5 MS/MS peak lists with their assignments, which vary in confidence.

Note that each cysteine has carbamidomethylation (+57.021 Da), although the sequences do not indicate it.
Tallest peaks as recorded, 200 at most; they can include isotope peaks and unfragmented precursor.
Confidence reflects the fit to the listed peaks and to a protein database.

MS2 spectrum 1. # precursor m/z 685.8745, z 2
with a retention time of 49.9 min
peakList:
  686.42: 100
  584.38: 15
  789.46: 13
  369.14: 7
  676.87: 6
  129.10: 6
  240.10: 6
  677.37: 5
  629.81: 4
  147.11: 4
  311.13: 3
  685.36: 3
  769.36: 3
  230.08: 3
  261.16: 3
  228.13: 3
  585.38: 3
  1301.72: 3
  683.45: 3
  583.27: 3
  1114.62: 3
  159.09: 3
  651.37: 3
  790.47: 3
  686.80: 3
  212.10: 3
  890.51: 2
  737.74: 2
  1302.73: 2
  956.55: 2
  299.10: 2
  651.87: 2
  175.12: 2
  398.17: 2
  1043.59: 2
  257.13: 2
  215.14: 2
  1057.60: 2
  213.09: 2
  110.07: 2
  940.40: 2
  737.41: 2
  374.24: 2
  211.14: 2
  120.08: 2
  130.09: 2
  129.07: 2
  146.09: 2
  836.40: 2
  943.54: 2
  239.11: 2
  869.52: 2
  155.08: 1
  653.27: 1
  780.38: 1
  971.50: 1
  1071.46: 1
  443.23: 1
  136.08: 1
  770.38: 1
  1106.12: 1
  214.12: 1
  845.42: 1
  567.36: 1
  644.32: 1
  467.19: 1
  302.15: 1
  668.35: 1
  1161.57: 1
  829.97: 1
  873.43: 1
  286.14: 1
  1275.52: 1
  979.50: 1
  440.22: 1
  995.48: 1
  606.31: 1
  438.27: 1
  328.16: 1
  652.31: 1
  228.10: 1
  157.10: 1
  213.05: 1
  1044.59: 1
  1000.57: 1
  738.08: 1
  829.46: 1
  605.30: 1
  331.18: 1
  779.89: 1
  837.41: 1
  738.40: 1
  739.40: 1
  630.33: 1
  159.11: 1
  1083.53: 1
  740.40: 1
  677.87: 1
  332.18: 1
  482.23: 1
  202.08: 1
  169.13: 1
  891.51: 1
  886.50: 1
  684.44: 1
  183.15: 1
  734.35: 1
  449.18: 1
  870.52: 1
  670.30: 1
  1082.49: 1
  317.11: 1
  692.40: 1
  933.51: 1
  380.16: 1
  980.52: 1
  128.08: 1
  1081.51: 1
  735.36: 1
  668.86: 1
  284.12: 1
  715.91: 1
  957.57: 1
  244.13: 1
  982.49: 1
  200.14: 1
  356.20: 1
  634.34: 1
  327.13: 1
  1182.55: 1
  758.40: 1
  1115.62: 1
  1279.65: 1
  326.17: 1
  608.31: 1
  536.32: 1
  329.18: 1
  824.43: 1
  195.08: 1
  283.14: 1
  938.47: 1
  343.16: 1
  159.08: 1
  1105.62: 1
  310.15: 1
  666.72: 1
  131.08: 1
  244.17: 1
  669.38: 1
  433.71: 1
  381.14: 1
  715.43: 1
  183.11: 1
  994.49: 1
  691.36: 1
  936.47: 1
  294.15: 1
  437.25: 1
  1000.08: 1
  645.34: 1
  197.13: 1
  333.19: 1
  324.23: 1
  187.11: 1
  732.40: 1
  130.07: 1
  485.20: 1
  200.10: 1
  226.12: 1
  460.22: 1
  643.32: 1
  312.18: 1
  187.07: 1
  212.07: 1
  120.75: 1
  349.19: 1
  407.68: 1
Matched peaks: 147.11 y1 +K, 261.16 y2 +N, 374.24 y3 +L, 584.38 y5 +PL, 683.45 y6 +V, 869.52 y7 +W, 956.55 y8 +S, 1043.59 y9 +S, 1114.62 y10 +A, 257.13 b2 +QQ, 328.16 b3 +A, 129.10 y1-H2O, 130.09 y1-NH3, 244.13 y2-NH3, 567.36 y5-NH3, 239.11 b2-H2O, 240.10 b2-NH3, 310.15 b3-H2O, 311.13 b3-NH3, 398.17 b4-NH3, 485.20 b5-NH3, 670.30 b6-H2O, 769.36 b7-H2O, 979.50 b9-H2O, 676.87 prec-H2O++, 324.23 internal PLL, 438.27 internal PLLN, 159.09 imm W, 585.38 y5 iso1, 677.37 prec-H2O++ iso1, 677.87 prec-H2O++ iso2, 1044.59 y9 iso1
Proposed peptide: QQASSWVPLLNK
ID confidence: confident

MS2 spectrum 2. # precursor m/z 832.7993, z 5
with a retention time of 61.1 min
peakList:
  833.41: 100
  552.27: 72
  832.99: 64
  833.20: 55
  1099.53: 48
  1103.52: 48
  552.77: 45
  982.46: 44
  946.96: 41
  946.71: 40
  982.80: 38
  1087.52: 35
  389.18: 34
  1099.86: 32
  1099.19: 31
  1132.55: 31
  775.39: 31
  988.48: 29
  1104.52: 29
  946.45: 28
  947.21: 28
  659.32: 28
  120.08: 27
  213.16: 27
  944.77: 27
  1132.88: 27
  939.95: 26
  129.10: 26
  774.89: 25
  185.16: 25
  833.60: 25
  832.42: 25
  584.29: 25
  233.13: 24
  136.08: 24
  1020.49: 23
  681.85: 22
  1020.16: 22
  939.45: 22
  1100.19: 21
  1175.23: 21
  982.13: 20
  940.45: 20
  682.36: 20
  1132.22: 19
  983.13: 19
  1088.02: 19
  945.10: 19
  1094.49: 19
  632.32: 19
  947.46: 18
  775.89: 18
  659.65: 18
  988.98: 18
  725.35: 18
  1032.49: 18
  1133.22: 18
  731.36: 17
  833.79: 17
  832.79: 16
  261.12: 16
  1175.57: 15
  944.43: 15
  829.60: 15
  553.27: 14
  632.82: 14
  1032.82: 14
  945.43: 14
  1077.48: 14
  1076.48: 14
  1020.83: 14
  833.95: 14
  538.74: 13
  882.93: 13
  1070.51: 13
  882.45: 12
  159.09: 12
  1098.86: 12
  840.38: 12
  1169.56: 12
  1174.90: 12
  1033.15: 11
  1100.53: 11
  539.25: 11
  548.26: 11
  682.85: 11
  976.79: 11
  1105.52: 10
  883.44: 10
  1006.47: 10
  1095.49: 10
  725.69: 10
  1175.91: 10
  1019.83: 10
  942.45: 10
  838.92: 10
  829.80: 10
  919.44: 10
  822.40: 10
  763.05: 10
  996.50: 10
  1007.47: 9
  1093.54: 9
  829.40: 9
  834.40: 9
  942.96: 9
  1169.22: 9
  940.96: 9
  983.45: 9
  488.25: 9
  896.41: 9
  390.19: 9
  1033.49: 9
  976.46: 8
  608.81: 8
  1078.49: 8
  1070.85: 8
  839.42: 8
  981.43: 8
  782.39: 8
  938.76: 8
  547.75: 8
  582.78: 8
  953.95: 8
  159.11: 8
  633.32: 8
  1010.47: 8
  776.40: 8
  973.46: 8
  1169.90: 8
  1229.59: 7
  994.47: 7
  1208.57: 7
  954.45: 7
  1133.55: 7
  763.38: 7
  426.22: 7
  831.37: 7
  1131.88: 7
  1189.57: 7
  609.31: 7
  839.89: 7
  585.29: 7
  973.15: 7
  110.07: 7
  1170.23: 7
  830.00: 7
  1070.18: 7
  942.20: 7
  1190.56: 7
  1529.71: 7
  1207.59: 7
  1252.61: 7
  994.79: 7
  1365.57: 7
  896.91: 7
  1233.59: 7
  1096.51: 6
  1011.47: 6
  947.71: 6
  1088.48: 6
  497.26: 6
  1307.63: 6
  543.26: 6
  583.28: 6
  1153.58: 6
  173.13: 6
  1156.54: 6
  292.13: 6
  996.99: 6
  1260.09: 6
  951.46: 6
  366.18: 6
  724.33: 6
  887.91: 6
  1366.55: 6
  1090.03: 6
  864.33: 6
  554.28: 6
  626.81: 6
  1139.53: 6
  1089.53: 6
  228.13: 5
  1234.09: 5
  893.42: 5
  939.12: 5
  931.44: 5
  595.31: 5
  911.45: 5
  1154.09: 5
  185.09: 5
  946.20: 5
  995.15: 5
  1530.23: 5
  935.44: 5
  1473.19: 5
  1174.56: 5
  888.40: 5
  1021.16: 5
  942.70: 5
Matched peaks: 426.22 y3 +HNR, 497.26 y4 +A, 584.29 y5 +S, 731.36 y6 +F, 366.18 y6++, 919.44 y8 +ST, 1006.47 y9 +S, 1103.52 y10 +P, 552.27 y10++, 608.81 y11++ +I, 942.45 y18++, 1365.57 b11, 1010.47 b16++, 944.43 b24+++, 982.13 b25+++ +L, 1019.83 b26+++ +I, 988.48 y9-H2O, 543.26 y10-H2O++, 829.40 prec-NH3^5, 110.07 imm H, 120.08 imm F, 136.08 imm Y, 552.77 y10++ iso1, 553.27 y10++ iso2, 585.29 y5 iso1, 609.31 y11++ iso1, 829.60 prec-NH3^5 iso1, 829.80 prec-NH3^5 iso2, 830.00 prec-NH3^5 iso3, 942.96 y18++ iso1, 944.77 b24+++ iso1, 945.10 b24+++ iso2, 945.43 b24+++ iso3, 982.46 b25+++ iso1, 982.80 b25+++ iso2, 983.13 b25+++ iso3, 1007.47 y9 iso1, 1020.16 b26+++ iso1, 1020.49 b26+++ iso2, 1020.83 b26+++ iso3, 1104.52 y10 iso1, 1105.52 y10 iso2
Proposed peptide: KYGVFFDDDYDYLQHLKEPSGPSELIPSSTFSAHNR
ID confidence: probable

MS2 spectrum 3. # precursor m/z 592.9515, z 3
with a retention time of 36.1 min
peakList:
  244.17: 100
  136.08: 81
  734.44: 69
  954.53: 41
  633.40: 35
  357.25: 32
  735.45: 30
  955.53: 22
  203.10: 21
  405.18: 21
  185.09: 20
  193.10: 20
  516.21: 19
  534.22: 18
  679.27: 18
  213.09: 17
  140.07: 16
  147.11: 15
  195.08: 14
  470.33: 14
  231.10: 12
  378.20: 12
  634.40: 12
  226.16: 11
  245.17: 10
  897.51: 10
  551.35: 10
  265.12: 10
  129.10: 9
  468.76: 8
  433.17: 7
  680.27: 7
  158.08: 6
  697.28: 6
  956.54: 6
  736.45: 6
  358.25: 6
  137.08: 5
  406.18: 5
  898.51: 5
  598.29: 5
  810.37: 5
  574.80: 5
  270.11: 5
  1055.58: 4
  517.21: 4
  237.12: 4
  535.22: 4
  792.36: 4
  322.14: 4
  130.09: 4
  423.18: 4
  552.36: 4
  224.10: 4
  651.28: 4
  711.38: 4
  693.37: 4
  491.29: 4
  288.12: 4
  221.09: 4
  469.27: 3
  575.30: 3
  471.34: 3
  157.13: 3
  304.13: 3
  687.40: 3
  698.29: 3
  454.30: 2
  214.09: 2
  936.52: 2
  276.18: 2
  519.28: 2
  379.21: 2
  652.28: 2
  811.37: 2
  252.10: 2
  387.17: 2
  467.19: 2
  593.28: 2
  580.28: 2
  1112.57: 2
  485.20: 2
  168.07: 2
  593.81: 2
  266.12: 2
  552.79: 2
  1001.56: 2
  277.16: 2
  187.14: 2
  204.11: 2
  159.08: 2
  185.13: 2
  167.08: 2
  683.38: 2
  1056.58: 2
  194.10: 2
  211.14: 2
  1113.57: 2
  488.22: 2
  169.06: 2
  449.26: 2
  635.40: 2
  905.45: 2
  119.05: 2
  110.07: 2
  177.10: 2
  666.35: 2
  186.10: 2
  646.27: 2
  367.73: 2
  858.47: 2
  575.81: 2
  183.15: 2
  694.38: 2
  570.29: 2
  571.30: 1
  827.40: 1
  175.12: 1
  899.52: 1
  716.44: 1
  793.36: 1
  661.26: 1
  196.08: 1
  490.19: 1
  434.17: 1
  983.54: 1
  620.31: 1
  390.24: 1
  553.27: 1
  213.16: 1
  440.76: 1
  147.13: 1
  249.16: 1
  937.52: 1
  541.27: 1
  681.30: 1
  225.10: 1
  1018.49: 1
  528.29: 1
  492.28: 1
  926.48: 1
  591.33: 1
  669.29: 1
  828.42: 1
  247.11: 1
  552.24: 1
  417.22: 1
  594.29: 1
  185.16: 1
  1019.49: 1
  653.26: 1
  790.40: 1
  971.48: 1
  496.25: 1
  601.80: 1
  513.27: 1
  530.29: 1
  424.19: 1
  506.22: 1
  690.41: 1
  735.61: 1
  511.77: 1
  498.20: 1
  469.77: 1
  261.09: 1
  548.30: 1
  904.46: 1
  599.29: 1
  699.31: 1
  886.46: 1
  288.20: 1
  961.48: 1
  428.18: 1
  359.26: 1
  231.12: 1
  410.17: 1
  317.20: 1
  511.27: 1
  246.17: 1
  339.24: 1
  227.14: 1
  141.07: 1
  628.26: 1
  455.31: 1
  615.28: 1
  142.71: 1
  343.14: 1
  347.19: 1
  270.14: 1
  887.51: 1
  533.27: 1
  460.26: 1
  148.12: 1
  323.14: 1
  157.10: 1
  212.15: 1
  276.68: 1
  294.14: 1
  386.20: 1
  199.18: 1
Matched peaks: 147.11 y1 +K, 347.19 y3 +AE, 533.27 y4 +W, 620.31 y5 +S, 790.40 y7 +GL, 904.46 y9 +GG, 961.48 y10 +G, 1018.49 y11 +G, 601.80 y13++ +AL, 185.09 b2 +PS, 646.27 b7, 129.10 y1-H2O, 130.09 y1-NH3, 167.08 b2-H2O, 628.26 b7-H2O, 157.10 a2, 148.12 y1 iso1, 186.10 b2 iso1, 1019.49 y11 iso1
Proposed peptide: PSSSDTALGGGGGLSWAEK
ID confidence: possible

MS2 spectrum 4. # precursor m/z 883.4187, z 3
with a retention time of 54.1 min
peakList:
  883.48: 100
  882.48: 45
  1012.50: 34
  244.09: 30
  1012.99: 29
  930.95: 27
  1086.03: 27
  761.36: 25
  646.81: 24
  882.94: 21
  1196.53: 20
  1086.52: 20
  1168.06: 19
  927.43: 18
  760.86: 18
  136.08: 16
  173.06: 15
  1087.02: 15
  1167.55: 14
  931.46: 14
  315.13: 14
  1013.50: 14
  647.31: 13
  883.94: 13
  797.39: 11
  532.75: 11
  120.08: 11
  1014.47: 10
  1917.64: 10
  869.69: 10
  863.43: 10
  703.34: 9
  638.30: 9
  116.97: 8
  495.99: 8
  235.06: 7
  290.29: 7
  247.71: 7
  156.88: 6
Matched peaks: 1196.53 y10, 797.39 y13++ +FIH, 930.95 y16++ +GPI, 1012.50 y17++ +Y, 1086.03 y18++ +F, 1167.55 y19++ +Y, 173.06 b2 +DG, 244.09 b3 +A, 315.13 b4 +A, 120.08 imm F, 136.08 imm Y, 931.46 y16++ iso1, 1012.99 y17++ iso1, 1013.50 y17++ iso2, 1086.52 y18++ iso1, 1087.02 y18++ iso2
Proposed peptide: DGAAYFYGPIFIHPEETEHEPTK
ID confidence: probable

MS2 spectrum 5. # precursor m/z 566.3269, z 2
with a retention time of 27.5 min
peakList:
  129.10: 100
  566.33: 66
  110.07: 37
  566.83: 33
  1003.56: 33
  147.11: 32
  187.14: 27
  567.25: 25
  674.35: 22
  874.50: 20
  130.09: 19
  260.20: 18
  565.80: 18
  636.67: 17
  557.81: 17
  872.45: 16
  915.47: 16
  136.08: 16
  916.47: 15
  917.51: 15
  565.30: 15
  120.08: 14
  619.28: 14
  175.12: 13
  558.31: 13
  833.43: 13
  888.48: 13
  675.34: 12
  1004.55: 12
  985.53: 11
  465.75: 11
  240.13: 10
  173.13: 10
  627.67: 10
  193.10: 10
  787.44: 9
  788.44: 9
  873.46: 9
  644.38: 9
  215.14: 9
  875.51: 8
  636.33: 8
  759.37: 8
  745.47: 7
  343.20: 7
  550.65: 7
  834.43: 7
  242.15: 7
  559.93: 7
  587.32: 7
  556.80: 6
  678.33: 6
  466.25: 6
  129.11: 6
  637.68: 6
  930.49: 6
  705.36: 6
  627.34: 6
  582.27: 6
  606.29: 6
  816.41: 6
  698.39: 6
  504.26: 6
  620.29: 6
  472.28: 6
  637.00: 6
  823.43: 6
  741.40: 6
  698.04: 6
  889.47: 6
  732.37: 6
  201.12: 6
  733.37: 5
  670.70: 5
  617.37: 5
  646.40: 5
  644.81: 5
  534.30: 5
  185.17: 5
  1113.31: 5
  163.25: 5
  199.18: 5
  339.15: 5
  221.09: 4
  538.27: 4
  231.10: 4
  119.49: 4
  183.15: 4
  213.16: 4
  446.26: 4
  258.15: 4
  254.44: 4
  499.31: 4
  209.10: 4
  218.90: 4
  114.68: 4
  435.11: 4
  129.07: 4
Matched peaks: 147.11 y1 +K, 260.20 y2 +L, 646.40 y5 +CLL, 745.47 y6 +V, 874.50 y7 +E, 1003.56 y8 +E, 258.15 b2 +KE, 759.37 b6, 872.45 b7 +L, 985.53 b8 +L, 129.10 y1-H2O, 130.09 y1-NH3, 240.13 b2-H2O, 557.81 prec-NH3++, 566.33 prec++, 558.31 prec-NH3++ iso1, 566.83 prec++ iso1, 875.51 y7 iso1, 1004.55 y8 iso1
Proposed peptide: KEEVCLLLK
ID confidence: confident

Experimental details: Species sampled: Homo sapiens. The study asks how the deubiquitinase JOSD2 promotes non-small cell lung cancer growth, and it identifies LKB1 as a substrate whose kinase activity JOSD2 suppresses. Protease used: trypsin. Instrument and fragmentation method: Q Exactive Plus, HCD.